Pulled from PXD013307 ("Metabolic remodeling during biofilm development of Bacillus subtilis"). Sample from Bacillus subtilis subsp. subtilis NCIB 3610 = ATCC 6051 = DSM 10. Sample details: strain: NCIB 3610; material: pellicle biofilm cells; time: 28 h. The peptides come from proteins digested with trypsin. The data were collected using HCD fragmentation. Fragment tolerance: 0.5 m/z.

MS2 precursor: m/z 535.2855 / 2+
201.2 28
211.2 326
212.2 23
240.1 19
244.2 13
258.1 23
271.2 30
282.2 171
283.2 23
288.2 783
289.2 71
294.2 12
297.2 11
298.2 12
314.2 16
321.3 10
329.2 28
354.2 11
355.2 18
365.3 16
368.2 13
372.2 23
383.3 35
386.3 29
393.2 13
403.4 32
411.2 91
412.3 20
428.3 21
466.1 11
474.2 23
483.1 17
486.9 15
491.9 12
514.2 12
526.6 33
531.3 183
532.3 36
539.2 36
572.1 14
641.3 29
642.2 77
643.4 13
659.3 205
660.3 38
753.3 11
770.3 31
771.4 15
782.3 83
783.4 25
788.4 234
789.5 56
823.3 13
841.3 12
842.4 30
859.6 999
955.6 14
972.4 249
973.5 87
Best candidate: PLAEQGADLR - 99%
Elemental formula: C45H76N14O16; Theoretical neutral mass: 1068.5564 Da; Precursor error: +0.1 ppm; Matched intensity: 87%; Bonds covered: 8 of 9; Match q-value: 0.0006; From protein: Anti-sigma-B factor antagonist (rsbV, P17903); Measured neutral mass: 1068.556 Da; Specificity: one end was not made by the enzyme; Order taken from the database: L9-R10
Marked peaks: 288.2 [y2+] | 403.4 [y3+] | 474.2 [y4+] | 531.3 [y5+] | 659.3 [y6+] | 788.4 [y7+] | 859.6 [y8+] | 972.4 [y9+] | 211.2 [b2+] | 282.2 [b3+] | 411.2 [b4+] | 539.2 [b5+] | 782.3 [b8+] | 271.2 [y2-NH3+] | 641.3 [y6-H2O+] | 642.2 [y6-NH3+] | 770.3 [y7-H2O+] | 842.4 [y8-NH3+] | 383.3 [a4+] | 412.3 [b4+ M+1] | 532.3 [y5+ M+1] | 643.4 [y6-NH3+ M+1] | 660.3 [y6+ M+1] | 783.4 [b8+ M+1] | 789.5 [y7+ M+1] | 973.5 [y9+ M+1]